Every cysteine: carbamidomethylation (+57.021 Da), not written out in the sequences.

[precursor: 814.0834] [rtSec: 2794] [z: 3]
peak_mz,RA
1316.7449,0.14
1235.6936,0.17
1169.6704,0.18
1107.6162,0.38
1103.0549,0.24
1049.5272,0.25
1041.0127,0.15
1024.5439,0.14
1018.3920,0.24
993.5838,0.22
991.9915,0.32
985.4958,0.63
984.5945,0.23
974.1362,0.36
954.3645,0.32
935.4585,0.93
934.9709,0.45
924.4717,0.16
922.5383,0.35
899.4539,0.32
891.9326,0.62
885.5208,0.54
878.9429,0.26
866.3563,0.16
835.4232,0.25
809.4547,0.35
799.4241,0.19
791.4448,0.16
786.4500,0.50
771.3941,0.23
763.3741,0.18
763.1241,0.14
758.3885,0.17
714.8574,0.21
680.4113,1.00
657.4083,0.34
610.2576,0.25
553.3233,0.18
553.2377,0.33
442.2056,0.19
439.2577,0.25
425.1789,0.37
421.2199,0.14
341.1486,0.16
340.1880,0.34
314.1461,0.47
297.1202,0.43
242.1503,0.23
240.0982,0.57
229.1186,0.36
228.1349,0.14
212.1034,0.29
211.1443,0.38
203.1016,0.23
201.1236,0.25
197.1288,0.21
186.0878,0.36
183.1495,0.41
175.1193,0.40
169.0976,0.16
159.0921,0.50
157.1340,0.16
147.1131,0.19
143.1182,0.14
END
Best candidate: IDLQTAQQLQNQDDNRGNIVR isolated at M+1
Posterior probability: 90%
PTMs: none
Chemical formula: C99H167N35O37
Monoisotopic mass: 2438.2262 Da
Measured neutral mass: 2439.228 Da (M+1 peak)
Residues the ladder does not order: I1-D2, Q10-V20
Assigned peaks: 175.1193 -> y1, 201.1236 -> a2, 229.1186 -> b2, 714.8574 -> y12^2+, 771.3941 -> y13^2+, 835.4232 -> y14^2+, 899.4539 -> y15^2+, 934.9709 -> y16^2+, 985.4958 -> y17^2+, 1041.0127 -> y18-NH3^2+, 1049.5272 -> y18^2+

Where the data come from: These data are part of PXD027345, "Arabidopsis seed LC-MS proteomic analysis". Source organism: Arabidopsis thaliana. Conditions of this sample: strain: Columbia-0; material: germinating seeds; genotype: wild type; extract: total protein, chloroform/methanol precipitation, tryptic digest. Digestion of the proteins employed trypsin. Instrument: Q Exactive HF; fragmentation: HCD.